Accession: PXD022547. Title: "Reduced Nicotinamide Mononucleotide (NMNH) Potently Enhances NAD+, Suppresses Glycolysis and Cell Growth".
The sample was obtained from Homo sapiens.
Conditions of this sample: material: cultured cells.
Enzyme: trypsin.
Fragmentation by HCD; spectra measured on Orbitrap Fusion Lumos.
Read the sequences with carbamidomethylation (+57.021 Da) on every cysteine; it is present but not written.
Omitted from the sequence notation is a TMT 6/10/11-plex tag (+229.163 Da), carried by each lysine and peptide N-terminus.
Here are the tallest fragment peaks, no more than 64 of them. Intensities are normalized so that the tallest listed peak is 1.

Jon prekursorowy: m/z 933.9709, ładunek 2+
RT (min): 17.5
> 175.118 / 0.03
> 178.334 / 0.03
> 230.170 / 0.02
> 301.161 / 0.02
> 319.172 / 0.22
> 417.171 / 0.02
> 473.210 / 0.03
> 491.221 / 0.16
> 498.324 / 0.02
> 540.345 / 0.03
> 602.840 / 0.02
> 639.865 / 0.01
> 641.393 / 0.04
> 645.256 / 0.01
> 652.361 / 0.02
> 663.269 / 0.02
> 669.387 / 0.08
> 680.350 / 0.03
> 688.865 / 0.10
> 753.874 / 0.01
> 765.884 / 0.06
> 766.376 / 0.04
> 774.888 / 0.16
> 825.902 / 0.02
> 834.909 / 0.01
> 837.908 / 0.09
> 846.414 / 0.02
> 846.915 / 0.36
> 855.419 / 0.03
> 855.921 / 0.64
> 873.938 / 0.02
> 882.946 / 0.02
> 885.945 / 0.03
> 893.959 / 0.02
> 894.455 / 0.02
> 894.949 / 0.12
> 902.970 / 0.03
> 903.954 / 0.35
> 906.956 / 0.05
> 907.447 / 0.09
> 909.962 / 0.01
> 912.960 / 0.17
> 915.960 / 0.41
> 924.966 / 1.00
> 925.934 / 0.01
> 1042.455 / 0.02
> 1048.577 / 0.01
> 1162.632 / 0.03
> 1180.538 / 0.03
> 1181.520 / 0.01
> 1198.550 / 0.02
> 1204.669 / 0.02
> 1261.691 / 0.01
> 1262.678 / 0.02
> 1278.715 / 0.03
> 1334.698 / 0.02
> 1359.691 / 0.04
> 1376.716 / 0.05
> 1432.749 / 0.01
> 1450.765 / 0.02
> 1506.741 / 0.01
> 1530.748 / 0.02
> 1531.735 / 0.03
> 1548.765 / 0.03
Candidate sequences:
#1 GPREPGPAGRGDGDSGR (99%)
PTMs: only the fixed ones | Chemical formula: C72[13C]4H124N27[15N]O27 | Monoisotopic mass: 1865.9295 Da | Explained intensity: 55% | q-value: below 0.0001 | From protein: Epiplakin (EPPK1, P58107) | Organism: Homo sapiens | Precursor neutral mass: 1865.927 Da
Peak identities:
175.118	y1
230.170	intact tag
301.161	y3-H2O
319.172	y3
417.171	y4-NH3
473.210	y5-H2O
491.221	y5
540.345	b3
602.840	b10²⁺
641.393	a4
645.256	y7-H2O
652.361	b4-NH3
663.269	y7
669.387	b4
680.350	b12-NH3²⁺
688.865	b12²⁺
765.884	b14-H2O²⁺
766.376	b14-NH3²⁺
774.888	b14²⁺
837.908	b16-H2O²⁺
846.915	b16²⁺
924.966	precursor-H2O²⁺
1048.577	b9
1180.538	y13-H2O
1181.520	y13-NH3
1198.550	y13
1204.669	b10
1261.691	b11
1359.691	b12-NH3
1376.716	b12
1530.748	b14-H2O
1531.735	b14-NH3
1548.765	b14